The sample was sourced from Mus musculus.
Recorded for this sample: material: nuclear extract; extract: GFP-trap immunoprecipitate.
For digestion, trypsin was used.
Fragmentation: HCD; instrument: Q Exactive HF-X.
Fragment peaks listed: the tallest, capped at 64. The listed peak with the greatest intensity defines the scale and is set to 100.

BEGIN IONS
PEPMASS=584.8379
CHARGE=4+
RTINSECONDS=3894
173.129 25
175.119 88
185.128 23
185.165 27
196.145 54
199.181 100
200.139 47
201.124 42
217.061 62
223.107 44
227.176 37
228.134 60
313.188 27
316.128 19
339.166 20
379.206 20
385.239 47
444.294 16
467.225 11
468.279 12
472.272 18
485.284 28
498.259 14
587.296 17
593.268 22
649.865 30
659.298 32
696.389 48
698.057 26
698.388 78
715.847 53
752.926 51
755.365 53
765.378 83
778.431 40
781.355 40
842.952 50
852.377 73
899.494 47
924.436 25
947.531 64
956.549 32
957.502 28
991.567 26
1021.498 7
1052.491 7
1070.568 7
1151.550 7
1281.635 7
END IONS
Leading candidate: ILQALLEKEGELQQVELARR, 90%
Modified residues: none
Formula: C102H178N30O32
Calculated monoisotopic mass: 2335.3223 Da
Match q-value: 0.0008
Species: Mus musculus
Neutral mass: 2335.322 Da
Stretches of unproven order: Q3-L5, K8-E9, G10-R19
Fragment annotation: 175.119: y1 | 199.181: a2 | 227.176: b2 | 313.188: internal-LQA | 649.865: y11(2+) | 778.431: y13(2+) | 842.952: y14(2+) | 899.494: y15(2+) | 947.531: y16-17(2+)